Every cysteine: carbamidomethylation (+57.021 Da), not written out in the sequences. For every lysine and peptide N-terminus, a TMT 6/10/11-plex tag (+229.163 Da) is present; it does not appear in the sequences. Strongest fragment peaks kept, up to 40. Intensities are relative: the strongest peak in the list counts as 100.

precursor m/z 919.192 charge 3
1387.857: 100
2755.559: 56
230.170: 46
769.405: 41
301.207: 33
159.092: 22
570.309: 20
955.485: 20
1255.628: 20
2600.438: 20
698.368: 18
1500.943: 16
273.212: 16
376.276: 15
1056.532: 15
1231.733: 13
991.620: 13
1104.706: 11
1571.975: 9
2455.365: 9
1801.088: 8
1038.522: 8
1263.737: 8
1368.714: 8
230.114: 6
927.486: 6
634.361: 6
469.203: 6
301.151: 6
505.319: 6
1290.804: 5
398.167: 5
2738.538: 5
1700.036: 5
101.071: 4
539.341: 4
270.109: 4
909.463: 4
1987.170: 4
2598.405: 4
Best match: APGDQAWTQALPSVIKEEK (prob. 99%)
Mods: only the fixed ones; Chemical formula: C116[13C]12H206N27[15N]3O36; Calculated mass: 2754.5525 Da; Bonds covered: 15 of 18; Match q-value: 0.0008; Taxon: Homo sapiens; Precursor neutral mass: 2754.554 Da
Marked peaks:
- imm Q, 101.071
- imm W, 159.092
- internal-TQ, 230.114
- intact tag, 230.170
- internal-PGD, 270.109
- a1, 273.212
- internal-TQA, 301.151
- b1, 301.207
- y1, 376.276
- internal-PGDQ, 398.167
- internal-PGDQA, 469.203
- y2, 505.319
- b4, 570.309
- y3, 634.361
- b5, 698.368
- b6, 769.405
- a7, 927.486
- b7, 955.485
- y4, 991.620
- b8-H2O, 1038.522
- b8, 1056.532
- y5, 1104.706
- b10, 1255.628
- y7, 1290.804
- b11, 1368.714
- y8, 1387.857
- y9, 1500.943
- y10, 1571.975
- y11, 1700.036
- y12, 1801.088
- y13, 1987.170
- y18, 2455.365
- prec, 2755.559

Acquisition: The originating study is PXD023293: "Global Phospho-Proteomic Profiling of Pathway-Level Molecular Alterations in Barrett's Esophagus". In terms of species, the sample is from Homo sapiens. Recorded for this sample: material: esophageal biopsy; multiplexed: Barrett's esophagus, paired adjacent normal and non-Barrett's control biopsies. The protein sample was treated with trypsin for digestion. Instrument | Q Exactive HF-X. Processing: isotope clusters collapsed and converted to charge 1; other peaks left as measured.